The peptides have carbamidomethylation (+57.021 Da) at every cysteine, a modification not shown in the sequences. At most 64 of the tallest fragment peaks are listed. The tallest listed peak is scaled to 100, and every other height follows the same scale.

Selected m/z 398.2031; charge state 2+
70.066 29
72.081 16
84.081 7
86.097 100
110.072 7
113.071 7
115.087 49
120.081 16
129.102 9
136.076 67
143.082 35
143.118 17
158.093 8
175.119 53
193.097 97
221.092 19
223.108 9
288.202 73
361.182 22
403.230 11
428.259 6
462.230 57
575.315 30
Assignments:
* 175.119 = y1+
* 361.182 = y3+
* 462.230 = y4+
* 575.315 = y5+
* 221.092 = b2+
* 158.093 = y1-NH3+
* 223.108 = y4-NH3++
* 193.097 = a2+
* 86.097 = immonium L/I
* 136.076 = immonium Y
Suggested sequence: GYLTGER, probable
Modified residues: none
Formula: C34H54N10O12
Theoretical neutral mass: 794.3923 Da
Intensity explained: 62%
Bond coverage: 4 of 6
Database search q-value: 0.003
Protein: EGF-like domain-containing protein (DPMN_015741, A0A9D4NBK6)
Location: 208-214
Taxon: Dreissena polymorpha
Neutral mass: 794.392 Da
Order not shown by the fragments: G1-Y2, G5-E6

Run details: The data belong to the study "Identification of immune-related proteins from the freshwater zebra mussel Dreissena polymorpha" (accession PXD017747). Sample organism: Dreissena polymorpha. The protein sample was treated with trypsin for digestion. Spectra from Q Exactive HF.